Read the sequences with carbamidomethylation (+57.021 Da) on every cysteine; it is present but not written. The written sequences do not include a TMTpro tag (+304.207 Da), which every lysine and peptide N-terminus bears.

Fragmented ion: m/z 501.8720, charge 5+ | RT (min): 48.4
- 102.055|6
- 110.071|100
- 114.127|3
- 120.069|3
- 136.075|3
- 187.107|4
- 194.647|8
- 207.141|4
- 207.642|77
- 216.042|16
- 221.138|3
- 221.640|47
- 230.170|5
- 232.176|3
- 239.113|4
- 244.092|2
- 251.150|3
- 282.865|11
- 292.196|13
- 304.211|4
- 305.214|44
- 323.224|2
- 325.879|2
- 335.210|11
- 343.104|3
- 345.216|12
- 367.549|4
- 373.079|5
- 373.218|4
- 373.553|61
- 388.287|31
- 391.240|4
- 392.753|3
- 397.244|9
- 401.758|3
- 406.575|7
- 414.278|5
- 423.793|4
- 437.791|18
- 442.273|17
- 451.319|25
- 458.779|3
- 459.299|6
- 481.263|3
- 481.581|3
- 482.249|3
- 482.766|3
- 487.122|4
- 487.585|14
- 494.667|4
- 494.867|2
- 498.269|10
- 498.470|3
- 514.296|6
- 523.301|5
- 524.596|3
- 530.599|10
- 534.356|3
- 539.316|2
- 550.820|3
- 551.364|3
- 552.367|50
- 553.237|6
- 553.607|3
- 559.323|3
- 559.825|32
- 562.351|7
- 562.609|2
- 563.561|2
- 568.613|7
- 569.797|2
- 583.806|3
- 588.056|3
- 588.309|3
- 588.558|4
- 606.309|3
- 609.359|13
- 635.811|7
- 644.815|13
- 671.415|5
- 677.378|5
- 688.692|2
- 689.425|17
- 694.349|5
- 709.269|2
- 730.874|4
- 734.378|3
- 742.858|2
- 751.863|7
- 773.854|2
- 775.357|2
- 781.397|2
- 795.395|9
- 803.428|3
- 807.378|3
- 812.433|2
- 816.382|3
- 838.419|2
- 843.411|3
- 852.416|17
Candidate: HKEDVY(ph)ENLHTK 99%
Modified residues: phosphorylation on Y6
Theoretical neutral mass: 2504.3246 Da
Precursor error: -0.4 ppm
Explained intensity: 72%
Backbone bonds with an ion: 11 of 11
Protein: Tyrosine-protein phosphatase non-receptor type 6 (PTPN6, P29350)
Protein positions: 559-570
Species: Homo sapiens
Observed mass: 2504.324 Da
Annotated peaks: y1 (451.319), y2 (552.367), y3 (689.425), y3(2+) (345.216), y4(2+) (401.758), y5(2+) (458.779), y6(2+) (523.301), y7(2+) (644.815), y8(2+) (694.349), y9(2+) (751.863), y10(2+) (816.382), y11(3+) (688.692), b1 (442.273), b1(2+) (221.640), b2(2+) (437.791), b2(3+) (292.196), b3(3+) (335.210), b4(2+) (559.825), b4(3+) (373.553), b5(2+) (609.359), b5(3+) (406.575), b6(2+) (730.874), b6(3+) (487.585), b7(2+) (795.395), b7(3+) (530.599), b8(2+) (852.416), b8(3+) (568.613), b9(3+) (606.309), y2-H2O (534.356), y3-H2O (671.415), y4-H2O(2+) (392.753), y6-H2O(2+) (514.296), y7-H2O(2+) (635.811), y9-H2O(2+) (742.858), y10-H2O(2+) (807.378), b4-H2O(2+) (550.820), b8-H2O(2+) (843.411), a1 (414.278), p-H2O(5+) (498.269), p-NH3(5+) (498.470), HT internal (239.113), EN internal (244.092), LH internal (251.150), VY(ph) internal (343.104), Y(ph)E internal (373.079), Y(ph)EN internal (487.122), KE internal (562.351), KED internal (677.378), immonium E (102.055), immonium H (110.071), immonium Y (136.075), immonium Y(ph) (216.042), intact tag (305.214)

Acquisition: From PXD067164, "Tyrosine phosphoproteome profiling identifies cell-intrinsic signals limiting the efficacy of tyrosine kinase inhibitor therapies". Species: Homo sapiens. Conditions of this sample: material: cultured cancer cells; medium: RPMI-1640 with 10% FBS; extract: phosphotyrosine peptide immunoprecipitation then Fe-NTA enrichment. The proteins were cleaved with trypsin. The instrument in this experiment was Orbitrap Exploris 480; ions were fragmented by HCD.